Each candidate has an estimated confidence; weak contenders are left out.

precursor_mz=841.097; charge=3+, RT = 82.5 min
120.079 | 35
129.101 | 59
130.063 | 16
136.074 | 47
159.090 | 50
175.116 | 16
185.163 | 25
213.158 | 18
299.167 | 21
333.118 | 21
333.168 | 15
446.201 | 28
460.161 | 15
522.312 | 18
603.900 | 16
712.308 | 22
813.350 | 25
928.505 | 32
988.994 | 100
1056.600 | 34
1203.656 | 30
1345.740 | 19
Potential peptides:
1) LGQM(ox)VPEFEEAAFKAELNQVVR (0.90)
Matched intensity: 51%
Neutral mass: 2520.269 Da
Order not fixed by the main ion series: L1-Q3, P6-E10, A15-V21
Peak assignments: 988.994 [y17^2], 120.079 [F immonium], 1056.600 [y9], 928.505 [y8], 1203.656 [y10], 446.201 [b4], 333.118 [int(GQM(ox))], 299.167 [b3], 1345.740 [y12], 175.116 [y1]

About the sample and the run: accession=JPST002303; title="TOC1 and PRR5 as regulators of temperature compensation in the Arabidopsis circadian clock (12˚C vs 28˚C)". The sample originates from Arabidopsis thaliana. The enzyme used for digestion was trypsin. These are HCD spectra acquired on Orbitrap Exploris 480.